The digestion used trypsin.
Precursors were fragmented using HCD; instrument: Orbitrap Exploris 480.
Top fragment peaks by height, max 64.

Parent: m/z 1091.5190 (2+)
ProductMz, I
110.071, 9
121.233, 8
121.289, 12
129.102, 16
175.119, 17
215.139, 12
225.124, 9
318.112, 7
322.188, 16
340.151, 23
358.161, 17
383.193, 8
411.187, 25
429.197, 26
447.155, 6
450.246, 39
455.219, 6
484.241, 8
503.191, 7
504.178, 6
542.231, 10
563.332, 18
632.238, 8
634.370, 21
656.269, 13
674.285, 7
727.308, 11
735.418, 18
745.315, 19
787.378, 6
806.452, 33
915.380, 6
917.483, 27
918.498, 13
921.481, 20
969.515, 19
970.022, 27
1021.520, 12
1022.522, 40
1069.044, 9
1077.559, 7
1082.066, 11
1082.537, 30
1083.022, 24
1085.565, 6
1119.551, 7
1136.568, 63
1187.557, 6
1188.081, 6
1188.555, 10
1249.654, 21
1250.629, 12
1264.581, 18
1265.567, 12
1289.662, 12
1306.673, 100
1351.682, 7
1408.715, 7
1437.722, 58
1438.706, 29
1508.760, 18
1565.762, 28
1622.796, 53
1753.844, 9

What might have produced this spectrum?
EIDAMGGAMGLNTDATAIQFR
How sure: 0.99

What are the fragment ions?
1306.67 is y12; 1136.57 is y10; 1437.72 is y13; 1622.80 is y16; 1022.52 is y9; 450.25 is y3; 806.45 is y7; 1565.76 is y15; 429.20 is b4; 411.19 is b4-H2O; 1083.02 is prec-NH3²⁺; 340.15 is b3-H2O; 1249.65 is y11; 634.37 is y5; 921.48 is y8; 745.32 is b8; 563.33 is y4; 1508.76 is y14; 735.42 is y6; 175.12 is y1; 358.16 is b3; 322.19 is y2; 656.27 is b7-H2O; 1289.66 is y12-NH3; 215.14 is a2; 727.31 is b8-H2O; 542.23 is b5-H2O; 1753.84 is y17; 225.12 is b2-H2O; 674.29 is b7; 1119.55 is y10-NH3; 318.11 is internal-DAM; 915.38 is b10-H2O

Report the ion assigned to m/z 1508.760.
Peak m/z 1508.760 -> y14: the last 14 residues (AMGLNTDATAIQFR), charge 1+.

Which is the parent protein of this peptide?
tRNA uridine 5-carboxymethylaminomethyl modification enzyme MnmG (mnmG, B2UQB0), residues 67 to 87.

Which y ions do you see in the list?
y1, y2, y3, y4, y5, y6, y7, y8, y9, y10, y11, y12, y13, y14, y15, y16 and y17.